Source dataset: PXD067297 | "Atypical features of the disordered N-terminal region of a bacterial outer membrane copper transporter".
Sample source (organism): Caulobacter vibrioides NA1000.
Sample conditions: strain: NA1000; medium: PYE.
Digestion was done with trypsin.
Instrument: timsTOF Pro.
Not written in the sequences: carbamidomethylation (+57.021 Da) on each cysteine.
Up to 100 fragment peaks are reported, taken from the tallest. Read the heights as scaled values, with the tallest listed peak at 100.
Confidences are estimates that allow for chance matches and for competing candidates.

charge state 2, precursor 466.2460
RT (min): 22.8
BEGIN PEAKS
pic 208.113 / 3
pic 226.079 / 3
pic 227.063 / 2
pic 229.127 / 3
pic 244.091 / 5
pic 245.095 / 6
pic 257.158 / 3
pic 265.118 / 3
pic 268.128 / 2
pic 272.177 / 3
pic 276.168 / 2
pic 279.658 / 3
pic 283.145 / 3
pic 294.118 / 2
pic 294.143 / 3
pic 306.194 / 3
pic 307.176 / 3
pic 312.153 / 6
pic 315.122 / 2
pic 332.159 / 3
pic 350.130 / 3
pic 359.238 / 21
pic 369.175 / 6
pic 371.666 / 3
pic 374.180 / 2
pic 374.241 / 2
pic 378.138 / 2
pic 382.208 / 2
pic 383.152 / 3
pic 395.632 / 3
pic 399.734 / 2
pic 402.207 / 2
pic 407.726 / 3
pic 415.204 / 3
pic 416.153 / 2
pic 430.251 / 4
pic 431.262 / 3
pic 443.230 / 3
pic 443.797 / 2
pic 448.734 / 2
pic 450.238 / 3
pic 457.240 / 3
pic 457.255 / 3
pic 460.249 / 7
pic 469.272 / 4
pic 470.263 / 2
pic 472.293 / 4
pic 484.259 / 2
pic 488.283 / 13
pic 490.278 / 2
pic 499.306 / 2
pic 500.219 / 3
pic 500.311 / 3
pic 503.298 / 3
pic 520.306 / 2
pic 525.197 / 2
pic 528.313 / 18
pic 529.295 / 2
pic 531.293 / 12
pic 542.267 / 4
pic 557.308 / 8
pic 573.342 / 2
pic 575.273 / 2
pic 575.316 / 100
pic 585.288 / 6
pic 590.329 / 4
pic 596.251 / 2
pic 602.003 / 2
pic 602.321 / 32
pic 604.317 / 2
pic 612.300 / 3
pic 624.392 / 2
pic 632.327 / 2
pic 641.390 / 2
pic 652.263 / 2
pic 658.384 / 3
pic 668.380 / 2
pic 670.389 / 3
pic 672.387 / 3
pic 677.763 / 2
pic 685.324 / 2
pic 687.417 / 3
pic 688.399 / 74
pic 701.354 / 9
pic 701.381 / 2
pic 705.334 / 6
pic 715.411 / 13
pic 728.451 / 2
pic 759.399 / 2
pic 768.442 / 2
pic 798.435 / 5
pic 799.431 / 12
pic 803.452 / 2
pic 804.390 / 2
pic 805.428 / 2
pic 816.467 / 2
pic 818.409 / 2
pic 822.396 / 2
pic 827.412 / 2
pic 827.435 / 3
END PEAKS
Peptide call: DQISELAR, probability 99%
Modified residues: none | Error: +0.4 ppm | Backbone bonds with an ion: 5 of 7 | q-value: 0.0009
Peaks accounted for: {"226.08": "b2-H2O", "227.06": "b2-NH3", "229.13": "y2-NH3", "244.09": "b2", "359.24": "y3", "399.73": "y7-H2O++", "457.24": "prec-H2O++", "470.26": "y4-H2O", "488.28": "y4", "557.31": "y5-H2O", "575.32": "y5", "670.39": "y6-H2O", "688.40": "y6", "798.44": "y7-H2O", "799.43": "y7-NH3", "816.47": "y7"}